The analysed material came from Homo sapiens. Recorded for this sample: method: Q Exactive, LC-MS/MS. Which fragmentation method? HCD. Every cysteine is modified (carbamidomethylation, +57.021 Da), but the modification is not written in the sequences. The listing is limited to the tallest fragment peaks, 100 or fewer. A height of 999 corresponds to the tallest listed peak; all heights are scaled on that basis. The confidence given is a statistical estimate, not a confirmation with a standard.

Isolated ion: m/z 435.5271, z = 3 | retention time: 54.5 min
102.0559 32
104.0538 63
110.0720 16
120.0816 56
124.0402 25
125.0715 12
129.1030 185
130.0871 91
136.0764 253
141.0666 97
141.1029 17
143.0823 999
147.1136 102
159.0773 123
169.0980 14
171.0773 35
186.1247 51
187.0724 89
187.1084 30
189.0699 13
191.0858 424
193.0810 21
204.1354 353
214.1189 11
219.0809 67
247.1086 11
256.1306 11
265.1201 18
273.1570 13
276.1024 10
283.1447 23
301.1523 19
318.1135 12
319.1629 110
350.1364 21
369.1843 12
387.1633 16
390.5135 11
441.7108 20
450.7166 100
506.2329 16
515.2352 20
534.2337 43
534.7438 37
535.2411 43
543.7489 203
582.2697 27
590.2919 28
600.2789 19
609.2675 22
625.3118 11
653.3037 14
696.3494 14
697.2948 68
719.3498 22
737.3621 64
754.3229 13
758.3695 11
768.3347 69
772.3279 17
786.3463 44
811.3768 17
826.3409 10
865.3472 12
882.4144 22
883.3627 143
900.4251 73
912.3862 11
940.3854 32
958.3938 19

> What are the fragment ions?
191.0858 is a2 | 204.1354 is y2 | 136.0764 is immonium Y | 543.7489 is y9++ | 129.1030 is y1-H2O | 159.0773 is internal GE-CO | 319.1629 is y3 | 147.1136 is y1 | 450.7166 is y7++ | 130.0871 is y1-NH3 | 187.0724 is internal GE | 900.4251 is y7 | 219.0809 is b2 | 737.3621 is y6 | 104.0538 is immonium M | 120.0816 is immonium F | 186.1247 is y2-H2O | 535.2411 is y9-NH3++ | 534.2337 is internal FRDN[+0.9840] | 534.7438 is y9-H2O++ | 102.0559 is immonium E | 187.1084 is y2-NH3 | 590.2919 is y5 | 582.2697 is internal YFRD | 882.4144 is y7-H2O | 609.2675 is y10++ | 719.3498 is y6-H2O | 350.1364 is internal GEY | 441.7108 is y7-H2O++ | 515.2352 is y8++ | 301.1523 is y3-H2O | 506.2329 is y8-H2O++ | 387.1633 is internal RDN[+0.9840] | 189.0699 is internal MG | 369.1843 is y6++ | 318.1135 is internal MGE | 276.1024 is b3

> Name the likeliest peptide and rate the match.
  SMGEYFRDN[+0.9840]GK (99%)

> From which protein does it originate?
ATP synthase F(1) complex subunit alpha, mitochondrial (ATP5F1A, P25705), residues 295 to 305.

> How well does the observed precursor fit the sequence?
The calculated m/z is 435.5240, so the error is +7.0 ppm.

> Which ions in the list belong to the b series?
b2 and b3.